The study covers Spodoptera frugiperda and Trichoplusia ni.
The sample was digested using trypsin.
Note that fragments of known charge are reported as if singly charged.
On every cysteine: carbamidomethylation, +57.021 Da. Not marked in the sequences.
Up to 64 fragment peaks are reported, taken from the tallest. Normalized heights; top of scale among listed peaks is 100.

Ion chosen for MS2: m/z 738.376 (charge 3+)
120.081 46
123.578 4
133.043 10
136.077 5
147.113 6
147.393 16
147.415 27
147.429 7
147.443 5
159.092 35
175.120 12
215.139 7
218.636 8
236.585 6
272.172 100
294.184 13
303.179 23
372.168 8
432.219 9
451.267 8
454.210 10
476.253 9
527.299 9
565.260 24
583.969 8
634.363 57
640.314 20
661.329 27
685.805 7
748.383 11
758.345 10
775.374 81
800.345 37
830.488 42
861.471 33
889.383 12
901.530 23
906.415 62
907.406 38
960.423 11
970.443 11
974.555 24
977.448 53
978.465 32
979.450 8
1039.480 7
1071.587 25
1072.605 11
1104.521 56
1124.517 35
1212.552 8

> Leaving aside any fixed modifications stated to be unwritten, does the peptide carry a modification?
Negative.

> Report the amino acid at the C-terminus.
Arginine (R)

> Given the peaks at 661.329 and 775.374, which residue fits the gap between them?
The distance between the peaks is 114.045, which fits the residue mass of asparagine (N), 114.043.

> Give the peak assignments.
775.37 y6+, 906.42 y7+, 634.36 b6+, 977.45 y8+, 120.08 Imm-F, 830.49 b8+, 1124.52 y9+, 661.33 y5+, 1071.59 b11-H2O+, 901.53 b9+, 303.18 y2+, 175.12 y1+, 889.38 y7-NH3+, 960.42 y8-NH3+, 758.35 y6-NH3+, 432.22 y3+, 451.27 b9++

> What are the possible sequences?
LNVHGLPVATSFAMNTQEQR (0.99)

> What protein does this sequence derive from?
Ribosomal RNA-processing protein 43 (LOC113508399, A0A7E5X456, Trichoplusia ni), residues 187 to 206.

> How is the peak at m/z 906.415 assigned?
The ion at m/z 906.415 is y7+, corresponding to the last 7 residues (MNTQEQR), charge 1+.

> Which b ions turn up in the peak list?
b6, b8 and b9.